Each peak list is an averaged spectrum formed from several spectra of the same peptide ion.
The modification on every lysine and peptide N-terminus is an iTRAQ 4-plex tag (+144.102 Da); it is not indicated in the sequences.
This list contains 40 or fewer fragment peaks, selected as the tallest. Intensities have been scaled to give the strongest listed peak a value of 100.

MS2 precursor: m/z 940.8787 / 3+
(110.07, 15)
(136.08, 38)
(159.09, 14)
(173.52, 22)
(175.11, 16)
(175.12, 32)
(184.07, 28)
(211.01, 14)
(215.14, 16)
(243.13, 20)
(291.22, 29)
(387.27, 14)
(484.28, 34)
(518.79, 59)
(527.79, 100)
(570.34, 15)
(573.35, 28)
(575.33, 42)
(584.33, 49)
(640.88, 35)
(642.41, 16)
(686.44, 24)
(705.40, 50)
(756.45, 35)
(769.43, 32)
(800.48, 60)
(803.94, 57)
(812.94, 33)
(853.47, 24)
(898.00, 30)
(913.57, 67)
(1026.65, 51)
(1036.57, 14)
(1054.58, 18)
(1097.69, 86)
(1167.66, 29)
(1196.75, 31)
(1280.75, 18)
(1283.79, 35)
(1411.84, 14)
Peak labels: immonium W at 159.09, y1 at 175.12, internal LE-28 at 215.14, internal LE at 243.13, y3 at 387.27, b7(2+) at 484.28, b8-18(2+) at 518.79, b8(2+) at 527.79, y4 at 573.35, b9-18(2+) at 575.33, b9(2+) at 584.33, b10(2+) at 640.88, b4 at 642.41, y5 at 686.44, b11(2+) at 705.40, b5 at 756.45, b12(2+) at 769.43, y6 at 800.48, b13-18(2+) at 803.94, b13(2+) at 812.94, b15(2+) at 898.00, y7 at 913.57, y8 at 1026.65, b8-18 at 1036.57, b8 at 1054.58, y9 at 1097.69, b9 at 1167.66, y10 at 1196.75, b10 at 1280.75, y11 at 1283.79, y12 at 1411.84
Matches:
1. IRVENPNSLLEQSVALLNLWVIR: 0.99
Modified residues: only the fixed ones | Formula: C125[13C]3H214N35[15N]O35 | Intensity explained: 85% | Backbone bonds with an ion: 17 of 22

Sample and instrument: The sample was taken from Plasmodium falciparum. The spectra were recorded with HCD fragmentation.